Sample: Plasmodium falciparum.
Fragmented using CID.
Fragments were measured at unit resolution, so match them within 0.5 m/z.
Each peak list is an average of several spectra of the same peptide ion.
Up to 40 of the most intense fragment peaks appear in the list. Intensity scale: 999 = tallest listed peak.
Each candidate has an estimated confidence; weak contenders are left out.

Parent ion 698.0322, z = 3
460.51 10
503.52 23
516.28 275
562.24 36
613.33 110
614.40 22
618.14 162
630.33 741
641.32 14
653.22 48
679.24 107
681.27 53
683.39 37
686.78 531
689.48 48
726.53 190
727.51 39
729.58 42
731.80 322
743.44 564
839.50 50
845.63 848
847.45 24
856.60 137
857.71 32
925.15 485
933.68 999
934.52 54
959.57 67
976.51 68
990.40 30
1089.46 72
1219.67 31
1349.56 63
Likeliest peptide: ILFDEDNKNFLLNLNNR (confident)
Calculated mass: 2091.0749 Da | Matched intensity: 75% | Backbone bonds with an ion: 11 of 16
Assignments:
- y4, 516.28
- y5, 630.33
- y6, 743.44
- y7, 856.60
- y15(2+), 933.68
- y16(2+), 990.40
- b5, 618.14
- b7, 847.45
- b9, 1089.46
- b11, 1349.56
- b12(2+), 731.80
- b14(2+), 845.63
- b16(2+), 959.57
- y5-NH3, 613.33
- y6-NH3, 726.53
- y7-NH3, 839.50
- y5-NH3+i, 614.40
- y6-NH3+i, 727.51
- y7+i, 857.71